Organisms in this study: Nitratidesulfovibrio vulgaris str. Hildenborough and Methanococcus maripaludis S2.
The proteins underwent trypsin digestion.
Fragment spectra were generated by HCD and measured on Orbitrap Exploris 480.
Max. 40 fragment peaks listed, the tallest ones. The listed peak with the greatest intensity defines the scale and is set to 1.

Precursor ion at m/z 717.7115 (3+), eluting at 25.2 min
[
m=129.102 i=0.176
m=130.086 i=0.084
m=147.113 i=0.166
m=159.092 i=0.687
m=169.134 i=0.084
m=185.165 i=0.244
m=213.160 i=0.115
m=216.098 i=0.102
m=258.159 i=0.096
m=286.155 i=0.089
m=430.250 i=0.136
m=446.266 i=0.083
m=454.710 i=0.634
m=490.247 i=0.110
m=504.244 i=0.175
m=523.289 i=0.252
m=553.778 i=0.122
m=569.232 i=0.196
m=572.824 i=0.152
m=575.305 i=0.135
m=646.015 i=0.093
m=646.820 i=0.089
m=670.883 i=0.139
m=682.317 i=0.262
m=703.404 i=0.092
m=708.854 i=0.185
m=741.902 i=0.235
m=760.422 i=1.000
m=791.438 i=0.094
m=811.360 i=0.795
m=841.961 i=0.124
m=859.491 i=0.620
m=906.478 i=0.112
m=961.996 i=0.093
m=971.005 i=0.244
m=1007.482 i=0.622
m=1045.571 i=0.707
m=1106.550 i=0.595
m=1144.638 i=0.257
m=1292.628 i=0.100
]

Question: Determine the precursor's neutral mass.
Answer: (m/z − 1.00728) × 3 = 2150.113 Da.

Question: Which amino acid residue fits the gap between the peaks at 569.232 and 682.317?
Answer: The residue matching the gap of 113.085 is leucine or isoleucine (L/I), residue mass 113.084.

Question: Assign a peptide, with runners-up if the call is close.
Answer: SQSHEIEPVVWVGKEGIEK
Posterior probability: 0.99
Next best: none found

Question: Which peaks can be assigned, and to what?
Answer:
129.102  y(1)-H2O
130.086  y(1)-NH3
147.113  y(1)
159.092  immonium W
216.098  b(2)
258.159  int(VW-CO)
286.155  int(VW)
430.250  y(8)++
446.266  y(4)
454.710  b(8)++
504.244  b(9)++
523.289  y(9)++
553.778  b(10)++
569.232  b(5)
572.824  y(10)++
575.305  y(5)
646.015  y(17)+++
646.820  b(11)++
670.883  y(12)++
682.317  b(6)
703.404  y(6)
760.422  y(7)
811.360  b(7)
859.491  y(8)
1007.482  b(9)
1045.571  y(9)
1106.550  b(10)
1144.638  y(10)
1292.628  b(11)